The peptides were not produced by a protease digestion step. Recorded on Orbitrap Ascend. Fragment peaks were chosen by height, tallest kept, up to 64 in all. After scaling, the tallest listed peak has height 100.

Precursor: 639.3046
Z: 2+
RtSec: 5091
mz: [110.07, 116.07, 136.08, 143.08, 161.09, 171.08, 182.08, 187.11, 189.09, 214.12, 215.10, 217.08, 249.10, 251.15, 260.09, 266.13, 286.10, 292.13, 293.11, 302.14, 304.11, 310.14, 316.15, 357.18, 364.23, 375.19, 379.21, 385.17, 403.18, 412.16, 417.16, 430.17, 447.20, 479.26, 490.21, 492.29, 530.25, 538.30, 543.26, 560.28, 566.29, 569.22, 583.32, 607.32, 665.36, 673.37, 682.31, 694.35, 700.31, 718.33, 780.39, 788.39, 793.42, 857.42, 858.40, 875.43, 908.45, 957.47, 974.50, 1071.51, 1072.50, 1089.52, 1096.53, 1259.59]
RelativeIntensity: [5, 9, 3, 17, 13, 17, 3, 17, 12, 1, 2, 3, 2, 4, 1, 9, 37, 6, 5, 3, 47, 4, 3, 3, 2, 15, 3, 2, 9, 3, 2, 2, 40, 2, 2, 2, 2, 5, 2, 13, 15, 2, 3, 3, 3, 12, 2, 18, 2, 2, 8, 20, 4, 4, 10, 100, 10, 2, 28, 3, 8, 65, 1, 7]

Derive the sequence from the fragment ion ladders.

At charge 2+, a precursor m/z of 639.3046 gives a neutral mass of 1276.595 Da.

The y series goes from the C-terminus, and its starting value is water plus a proton (19.018):
y1 182.08: +163.06 = Y
y2 310.14: +128.06 = Q
y3 447.20: +137.06 = H
y4 560.28: +113.08 = L/I
y5 673.37: +113.09 = L/I
y6 788.39: +115.02 = D
y7 875.43: +87.04 = S
y8 974.50: +99.07 = V
y9 1089.52: +115.02 = D
From the end of the y ladder to the whole peptide (MH+): 188.08 = perhaps G + M, or S + T (order unknown)

From a start of one proton (1.007), the b ions read from the N-terminal end:
b2 189.09: +188.08 = perhaps S + T (order unknown)
b3 304.11: +115.02 = D
b4 403.18: +99.07 = V
b5 490.21: +87.03 = S
b7 718.33: +228.12 = perhaps D + L/I, or E + V (order unknown)
b? 1096.53: +378.20 = a stretch of undetermined residues
Taking water and the last b ion from MH+ leaves 163.06 = Y

Together the steps give <188.08>DVSDLLHQY, with each open stretch written as its mass. Read L as L or I.

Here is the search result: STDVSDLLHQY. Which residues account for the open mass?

ST accounts for the 188.08 gap (calc. 188.080).
Peptide mass: 1276.594 Da (calculated).

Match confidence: 99%
Matched peaks:
- immonium H, 110.07
- immonium Y, 136.08
- a2, 161.09
- b2-H2O, 171.08
- y1, 182.08
- int(VS), 187.11
- b2, 189.09
- int(DV), 215.10
- int(TD), 217.08
- int(LH), 251.15
- int(HQ), 266.13
- b3-H2O, 286.10
- y2-H2O, 292.13
- y2-NH3, 293.11
- int(DVS), 302.14
- b3, 304.11
- y2, 310.14
- int(TDV), 316.15
- int(LLH), 364.23
- a4, 375.19
- int(LHQ), 379.21
- b4-H2O, 385.17
- b4, 403.18
- int(DVSD), 417.16
- y3-NH3, 430.17
- y3, 447.20
- int(DLLH), 479.26
- b5, 490.21
- int(LLHQ), 492.29
- y4-NH3, 543.26
- y4, 560.28
- y5, 673.37
- b7-H2O, 700.31
- b7, 718.33
- y6, 788.39
- y7-H2O, 857.42
- y7-NH3, 858.40
- y7, 875.43
- y8-NH3, 957.47
- y8, 974.50
- y9-H2O, 1071.51
- y9-NH3, 1072.50
- y9, 1089.52
- b10, 1096.53